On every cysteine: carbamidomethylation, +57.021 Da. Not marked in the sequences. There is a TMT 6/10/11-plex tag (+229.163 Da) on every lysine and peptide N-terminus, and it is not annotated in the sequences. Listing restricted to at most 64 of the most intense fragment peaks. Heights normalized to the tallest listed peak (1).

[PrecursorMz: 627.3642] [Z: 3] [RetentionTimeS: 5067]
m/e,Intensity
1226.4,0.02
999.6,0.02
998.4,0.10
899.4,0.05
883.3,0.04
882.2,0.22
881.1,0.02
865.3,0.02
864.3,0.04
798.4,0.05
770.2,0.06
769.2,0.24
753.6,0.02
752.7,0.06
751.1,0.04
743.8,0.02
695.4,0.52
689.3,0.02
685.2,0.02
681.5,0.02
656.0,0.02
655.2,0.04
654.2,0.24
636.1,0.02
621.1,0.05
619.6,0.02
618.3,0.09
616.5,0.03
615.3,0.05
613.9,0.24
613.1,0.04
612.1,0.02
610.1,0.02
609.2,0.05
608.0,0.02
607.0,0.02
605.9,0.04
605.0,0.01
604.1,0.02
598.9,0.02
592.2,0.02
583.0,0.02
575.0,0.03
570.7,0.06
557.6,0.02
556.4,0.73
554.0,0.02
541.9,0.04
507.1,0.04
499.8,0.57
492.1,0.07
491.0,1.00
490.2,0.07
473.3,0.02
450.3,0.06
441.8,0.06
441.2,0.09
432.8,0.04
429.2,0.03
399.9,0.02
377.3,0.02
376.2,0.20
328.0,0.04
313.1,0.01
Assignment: VQVELTVLDYDK - 0.99
PTMs: only the fixed ones; Monoisotopic mass: 1879.0708 Da; Precursor mass error: -0.0 ppm; Explained intensity: 78%; Precursor neutral mass: 1879.071 Da; Order not shown by the fragments: V1-L5
Assignments: 376.2 (y(1)); 377.3 (y(1) 13C); 429.2 (a(2)); 441.2 (b(6)-H2O++); 450.3 (b(6)++); 491.0 (y(2) or y(6)++); 499.8 (b(7)++); 541.9 (y(7)++); 556.4 (b(8)++ or b(3)); 613.9 (b(9)++); 636.1 (y(3)-H2O); 654.2 (y(3)); 655.2 (y(3) 13C); 695.4 (b(10)++); 769.2 (y(4)); 770.2 (y(4) 13C); 798.4 (b(5)); 864.3 (y(5)-H2O); 865.3 (y(5)-H2O 13C); 882.2 (y(5)); 883.3 (y(5) 13C); 899.4 (b(6)); 998.4 (b(7)); 999.6 (b(7) 13C)

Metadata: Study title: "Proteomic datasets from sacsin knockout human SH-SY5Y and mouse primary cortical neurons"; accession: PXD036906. Derived from Mus musculus. The protease here was trypsin. Precursors were fragmented using CID. Fragment tolerance: 0.5 m/z.